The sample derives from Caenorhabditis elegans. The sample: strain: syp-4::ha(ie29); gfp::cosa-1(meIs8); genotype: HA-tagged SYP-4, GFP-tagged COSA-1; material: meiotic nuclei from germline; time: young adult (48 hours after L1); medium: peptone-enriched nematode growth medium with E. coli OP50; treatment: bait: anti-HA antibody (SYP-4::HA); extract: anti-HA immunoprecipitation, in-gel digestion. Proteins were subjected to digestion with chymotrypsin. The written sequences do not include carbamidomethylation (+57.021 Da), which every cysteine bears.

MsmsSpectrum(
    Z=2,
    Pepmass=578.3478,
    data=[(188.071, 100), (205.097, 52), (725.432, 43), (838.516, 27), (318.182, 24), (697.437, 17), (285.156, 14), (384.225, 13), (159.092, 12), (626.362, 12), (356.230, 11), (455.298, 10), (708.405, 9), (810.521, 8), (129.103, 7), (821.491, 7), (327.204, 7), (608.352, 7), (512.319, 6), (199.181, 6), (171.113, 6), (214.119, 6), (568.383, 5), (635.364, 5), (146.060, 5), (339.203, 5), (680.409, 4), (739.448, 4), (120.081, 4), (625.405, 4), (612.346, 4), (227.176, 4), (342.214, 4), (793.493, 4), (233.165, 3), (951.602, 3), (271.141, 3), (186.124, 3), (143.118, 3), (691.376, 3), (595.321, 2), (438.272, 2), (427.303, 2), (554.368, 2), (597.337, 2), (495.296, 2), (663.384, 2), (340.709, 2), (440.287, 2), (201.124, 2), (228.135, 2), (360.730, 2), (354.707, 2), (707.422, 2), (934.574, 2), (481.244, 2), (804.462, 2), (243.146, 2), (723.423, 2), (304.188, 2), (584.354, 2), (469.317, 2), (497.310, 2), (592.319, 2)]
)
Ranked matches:
1) IGNVKNVIIW, probability 0.99
Theoretical neutral mass: 1154.6812 Da
Precursor mass error: -0.1 ppm
Explained intensity: 63%
Bonds covered: 8 of 9
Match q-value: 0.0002
Measured neutral mass: 1154.681 Da
Peptide ends: one end was not made by the enzyme
Assigned peaks: 205.097 y1; 725.432 b7; 838.516 b8; 318.182 y2; 697.437 a7; 285.156 b3; 384.225 b4; 159.092 W immonium; 626.362 b6; 356.230 a4; 455.298 internal-KNVI; 708.405 b7-NH3; 810.521 a8; 821.491 b8-NH3; 327.204 internal-NVI; 608.352 b6-H2O; 512.319 b5; 199.181 internal-II-CO; 171.113 b2; 214.119 internal-NV; 227.176 internal-II; 342.214 internal-NVK; 951.602 b9; 271.141 internal-GNV; 186.124 internal-NV-CO; 143.118 a2; 495.296 b5-NH3; 440.287 internal-NVII; 354.707 b7-NH3++; 707.422 b7-H2O; 934.574 b9-NH3; 243.146 internal-KN